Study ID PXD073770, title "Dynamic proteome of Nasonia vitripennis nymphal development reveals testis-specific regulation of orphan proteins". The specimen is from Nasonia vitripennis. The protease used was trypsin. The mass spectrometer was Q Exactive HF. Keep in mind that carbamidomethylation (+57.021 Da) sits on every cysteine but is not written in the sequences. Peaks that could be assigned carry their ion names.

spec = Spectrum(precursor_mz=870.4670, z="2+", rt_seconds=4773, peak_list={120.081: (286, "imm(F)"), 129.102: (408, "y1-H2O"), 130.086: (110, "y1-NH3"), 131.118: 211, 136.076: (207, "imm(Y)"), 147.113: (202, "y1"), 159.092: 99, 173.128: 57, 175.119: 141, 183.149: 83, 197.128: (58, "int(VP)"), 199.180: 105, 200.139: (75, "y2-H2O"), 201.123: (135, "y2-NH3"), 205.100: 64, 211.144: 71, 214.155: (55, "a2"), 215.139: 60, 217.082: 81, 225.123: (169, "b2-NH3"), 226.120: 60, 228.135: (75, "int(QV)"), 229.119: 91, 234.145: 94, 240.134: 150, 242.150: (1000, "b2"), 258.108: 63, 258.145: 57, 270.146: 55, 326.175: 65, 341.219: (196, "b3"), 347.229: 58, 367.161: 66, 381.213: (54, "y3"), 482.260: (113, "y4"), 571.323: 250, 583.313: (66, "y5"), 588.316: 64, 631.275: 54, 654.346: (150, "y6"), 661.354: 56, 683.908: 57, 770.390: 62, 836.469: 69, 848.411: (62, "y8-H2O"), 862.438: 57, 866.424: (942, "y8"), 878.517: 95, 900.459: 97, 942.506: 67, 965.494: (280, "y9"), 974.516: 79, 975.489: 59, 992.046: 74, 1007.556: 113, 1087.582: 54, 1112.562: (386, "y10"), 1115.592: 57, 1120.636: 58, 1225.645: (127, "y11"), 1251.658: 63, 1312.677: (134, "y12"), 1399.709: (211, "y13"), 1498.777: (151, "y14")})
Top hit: LQVSSLFVPDATTYAK
Confidence: near certain
Mods: none; Elemental formula: C80H126N18O25; Calculated mass: 1738.9142 Da; Explained intensity: 64%; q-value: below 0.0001; Order taken from the database: L1-Q2, P9-D10, Y14-A15